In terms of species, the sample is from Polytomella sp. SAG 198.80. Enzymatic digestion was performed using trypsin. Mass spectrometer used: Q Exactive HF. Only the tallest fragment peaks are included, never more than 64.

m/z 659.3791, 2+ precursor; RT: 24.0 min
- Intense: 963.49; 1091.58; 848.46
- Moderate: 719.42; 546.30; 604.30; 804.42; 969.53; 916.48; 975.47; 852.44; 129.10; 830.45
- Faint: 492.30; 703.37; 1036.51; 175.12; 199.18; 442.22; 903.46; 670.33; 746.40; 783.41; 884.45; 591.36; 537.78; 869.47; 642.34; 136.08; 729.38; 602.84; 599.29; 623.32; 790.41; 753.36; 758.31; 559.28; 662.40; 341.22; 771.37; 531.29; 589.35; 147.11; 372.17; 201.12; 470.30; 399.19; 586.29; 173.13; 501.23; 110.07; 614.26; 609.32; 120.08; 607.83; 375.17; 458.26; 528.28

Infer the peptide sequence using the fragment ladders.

The precursor at m/z 659.3791, charge 2+, has a neutral mass of 1316.744 Da.

Series: y; read from: C-terminus; start: water plus a proton (19.018):
y1 175.12: +156.10 = R
y? 492.30: +317.18 = a gap of unknown composition
y? 591.36: +99.06 = V
y? 662.40: +71.04 = A
y? 719.42: +57.02 = G
y? 848.46: +129.04 = E
y? 963.49: +115.03 = D
y? 1091.58: +128.09 = K
Between the last y ion and the whole peptide (MH+): 226.17 = tentatively L/I + L/I

These steps get as far as <226.17>KDEGAV<317.18>R, leaving the gaps open.

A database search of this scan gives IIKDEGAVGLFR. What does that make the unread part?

226.17: II, 226.168 by calculation
317.18: GLF, 317.174 by calculation
Peptide mass: 1316.745 Da (calculated).

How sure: 99%
Labelled peaks: y9 (963.49); y10 (1091.58); y8 (848.46); y7 (719.42); y10^2 (546.30); y8-18 (830.45); y4 (492.30); y1 (175.12); a2 (199.18); y5 (591.36); y10-17^2 (537.78); y11^2 (602.84); y6 (662.40); int(AVGL) (341.22); b4 (470.30); imm. F (120.08)